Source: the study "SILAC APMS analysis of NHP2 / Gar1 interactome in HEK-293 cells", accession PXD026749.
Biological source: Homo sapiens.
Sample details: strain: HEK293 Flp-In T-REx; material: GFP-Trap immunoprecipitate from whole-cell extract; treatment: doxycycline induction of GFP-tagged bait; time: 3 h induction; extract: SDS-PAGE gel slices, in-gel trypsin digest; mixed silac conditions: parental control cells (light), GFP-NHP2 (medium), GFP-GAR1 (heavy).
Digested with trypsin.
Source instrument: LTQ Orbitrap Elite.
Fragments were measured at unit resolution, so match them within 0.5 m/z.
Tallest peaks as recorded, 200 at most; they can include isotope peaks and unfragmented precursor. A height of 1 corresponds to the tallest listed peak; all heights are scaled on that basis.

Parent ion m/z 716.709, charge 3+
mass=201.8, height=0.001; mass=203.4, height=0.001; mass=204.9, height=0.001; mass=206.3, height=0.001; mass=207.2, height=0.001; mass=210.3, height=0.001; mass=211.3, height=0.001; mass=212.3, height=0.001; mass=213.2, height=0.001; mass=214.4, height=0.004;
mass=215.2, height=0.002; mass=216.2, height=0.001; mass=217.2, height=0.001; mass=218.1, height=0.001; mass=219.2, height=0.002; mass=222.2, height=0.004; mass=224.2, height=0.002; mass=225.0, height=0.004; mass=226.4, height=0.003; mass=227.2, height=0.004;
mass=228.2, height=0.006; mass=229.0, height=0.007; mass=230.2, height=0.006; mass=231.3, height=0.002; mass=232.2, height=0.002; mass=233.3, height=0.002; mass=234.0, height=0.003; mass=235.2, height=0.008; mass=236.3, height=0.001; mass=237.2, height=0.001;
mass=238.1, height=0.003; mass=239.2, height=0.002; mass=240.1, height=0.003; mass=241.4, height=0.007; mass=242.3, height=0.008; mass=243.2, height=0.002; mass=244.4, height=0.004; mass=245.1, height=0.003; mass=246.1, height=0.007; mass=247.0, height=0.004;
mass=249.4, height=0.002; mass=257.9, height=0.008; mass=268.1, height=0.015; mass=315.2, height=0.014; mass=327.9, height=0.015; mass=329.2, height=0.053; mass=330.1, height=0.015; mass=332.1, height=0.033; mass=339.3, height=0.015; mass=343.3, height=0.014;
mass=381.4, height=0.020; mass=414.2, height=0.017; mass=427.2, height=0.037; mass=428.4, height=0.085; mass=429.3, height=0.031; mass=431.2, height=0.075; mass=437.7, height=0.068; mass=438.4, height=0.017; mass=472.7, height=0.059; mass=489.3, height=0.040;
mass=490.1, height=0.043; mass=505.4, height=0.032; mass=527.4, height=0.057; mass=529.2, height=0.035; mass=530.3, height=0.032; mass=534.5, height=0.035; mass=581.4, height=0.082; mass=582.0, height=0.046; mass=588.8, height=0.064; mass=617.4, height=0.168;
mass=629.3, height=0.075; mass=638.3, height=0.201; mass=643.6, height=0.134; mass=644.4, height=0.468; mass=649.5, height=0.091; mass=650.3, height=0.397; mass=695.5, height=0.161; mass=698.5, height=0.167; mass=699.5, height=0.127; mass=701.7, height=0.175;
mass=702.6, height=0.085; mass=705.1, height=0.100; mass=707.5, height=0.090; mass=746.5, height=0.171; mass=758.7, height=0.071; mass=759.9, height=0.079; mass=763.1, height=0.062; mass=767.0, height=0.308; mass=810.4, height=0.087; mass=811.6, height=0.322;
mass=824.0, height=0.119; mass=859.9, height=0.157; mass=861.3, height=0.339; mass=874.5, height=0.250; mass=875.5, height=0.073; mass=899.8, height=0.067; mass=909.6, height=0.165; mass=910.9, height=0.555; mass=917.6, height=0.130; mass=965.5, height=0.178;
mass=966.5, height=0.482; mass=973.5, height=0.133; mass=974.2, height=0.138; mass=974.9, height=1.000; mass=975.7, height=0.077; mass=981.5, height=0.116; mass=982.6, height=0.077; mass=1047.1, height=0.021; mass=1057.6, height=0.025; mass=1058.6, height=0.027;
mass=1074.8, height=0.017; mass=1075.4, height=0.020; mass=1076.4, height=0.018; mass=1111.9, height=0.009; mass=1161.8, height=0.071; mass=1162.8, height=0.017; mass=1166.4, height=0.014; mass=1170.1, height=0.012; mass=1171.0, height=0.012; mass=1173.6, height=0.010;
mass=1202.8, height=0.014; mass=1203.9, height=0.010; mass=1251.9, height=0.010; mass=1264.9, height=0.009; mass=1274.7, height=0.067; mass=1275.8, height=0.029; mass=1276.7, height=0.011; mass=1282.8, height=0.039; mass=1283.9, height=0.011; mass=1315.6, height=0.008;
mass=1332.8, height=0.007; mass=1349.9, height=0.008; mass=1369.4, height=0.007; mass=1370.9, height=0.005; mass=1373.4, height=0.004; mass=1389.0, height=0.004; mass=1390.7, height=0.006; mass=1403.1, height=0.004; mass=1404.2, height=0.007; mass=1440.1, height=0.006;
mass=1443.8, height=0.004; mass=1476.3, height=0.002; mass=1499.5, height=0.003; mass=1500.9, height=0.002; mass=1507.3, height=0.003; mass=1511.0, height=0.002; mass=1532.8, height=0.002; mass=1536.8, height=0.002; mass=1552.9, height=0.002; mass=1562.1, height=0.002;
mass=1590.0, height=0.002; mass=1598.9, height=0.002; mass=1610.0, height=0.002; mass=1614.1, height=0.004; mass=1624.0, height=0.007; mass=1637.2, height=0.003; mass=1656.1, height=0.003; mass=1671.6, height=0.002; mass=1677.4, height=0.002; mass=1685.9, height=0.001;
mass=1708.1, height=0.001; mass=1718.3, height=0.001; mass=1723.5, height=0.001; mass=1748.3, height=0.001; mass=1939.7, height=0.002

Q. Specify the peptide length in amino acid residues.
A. Length: 18 residues.

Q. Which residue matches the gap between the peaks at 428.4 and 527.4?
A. The separation is 99.0, consistent with valine (V) at residue mass 99.1.

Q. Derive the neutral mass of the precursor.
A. Subtract 1.00728 from the m/z and multiply the result by 3: 2147.105 Da.

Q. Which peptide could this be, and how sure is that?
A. TVQVVPHITDAIQEWVM[+15.9949]R[+10.0083]
Estimated confidence: 0.99

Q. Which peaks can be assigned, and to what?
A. y2 332.1, y3 431.2, y4 617.4, y5 746.5, y8 1058.6, y12²⁺ 763.1, y13²⁺ 811.6, y14²⁺ 861.3, y15²⁺ 910.9, y16²⁺ 974.9, y16³⁺ 650.3, b3 329.2, b4 428.4, b5 527.4, b7²⁺ 381.4, b11 1161.8, b11²⁺ 581.4, b15²⁺ 859.9, y16-H2O²⁺ 965.5, y16-H2O³⁺ 644.4, b17-H2O²⁺ 973.5, y6 or b8 874.5, b4 isotope 429.3, b11 isotope 1162.8

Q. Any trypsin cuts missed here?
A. No site was missed.

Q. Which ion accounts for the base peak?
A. For m/z 974.9, the assignment is y16²⁺: the last 16 residues (QVVPHITDAIQEWVMR), charge 2+.

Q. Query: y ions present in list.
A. y2, y3, y4, y5, y8, y12, y13, y14, y15 and y16.

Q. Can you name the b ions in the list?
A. b3, b4, b5, b7, b11 and b15.